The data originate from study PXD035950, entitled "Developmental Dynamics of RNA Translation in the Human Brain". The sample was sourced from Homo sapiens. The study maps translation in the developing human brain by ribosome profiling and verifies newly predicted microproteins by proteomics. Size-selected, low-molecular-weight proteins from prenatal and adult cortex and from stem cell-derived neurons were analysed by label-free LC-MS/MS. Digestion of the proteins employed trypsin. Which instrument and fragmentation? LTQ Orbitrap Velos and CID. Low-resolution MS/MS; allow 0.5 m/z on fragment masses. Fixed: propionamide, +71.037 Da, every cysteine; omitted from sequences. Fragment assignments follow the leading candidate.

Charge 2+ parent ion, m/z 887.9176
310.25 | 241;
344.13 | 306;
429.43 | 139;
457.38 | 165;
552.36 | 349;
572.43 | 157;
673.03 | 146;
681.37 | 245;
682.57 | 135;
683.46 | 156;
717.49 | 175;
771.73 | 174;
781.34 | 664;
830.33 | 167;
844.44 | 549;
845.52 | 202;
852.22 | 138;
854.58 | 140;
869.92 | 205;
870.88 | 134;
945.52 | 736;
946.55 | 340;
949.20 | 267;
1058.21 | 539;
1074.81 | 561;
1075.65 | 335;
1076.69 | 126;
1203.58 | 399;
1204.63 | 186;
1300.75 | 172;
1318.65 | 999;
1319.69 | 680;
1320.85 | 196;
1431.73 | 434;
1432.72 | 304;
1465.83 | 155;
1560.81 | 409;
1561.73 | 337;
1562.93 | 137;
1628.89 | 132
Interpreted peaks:
310.25	y2
344.13	b3
429.43	a4
457.38	b4
552.36	y4
572.43	b5
681.37	y5
682.57	y5 iso1
683.46	b6-H2O
781.34	y12²⁺
830.33	b7
844.44	y6
845.52	y6 iso1
945.52	y7
946.55	y7 iso1
1203.58	y9
1204.63	y9 iso1
1318.65	y10
1319.69	y10 iso1
1431.73	y11
1432.72	y11 iso1
1465.83	b12
1560.81	y12
1561.73	y12 iso1
1628.89	b13
Plausible peptides:
  TIEIDEETYEEIYK | 0.99
Modified residues: none | Chemical formula: C79H119N15O31 | Calculated monoisotopic mass: 1773.8196 Da | Mass error: +0.6 ppm | Share of listed intensity explained: 71% | Cleavages seen: 10 of 13 | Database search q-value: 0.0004 | Taxon: Homo sapiens | Measured neutral mass: 1773.821 Da | Termini: one end was not made by the enzyme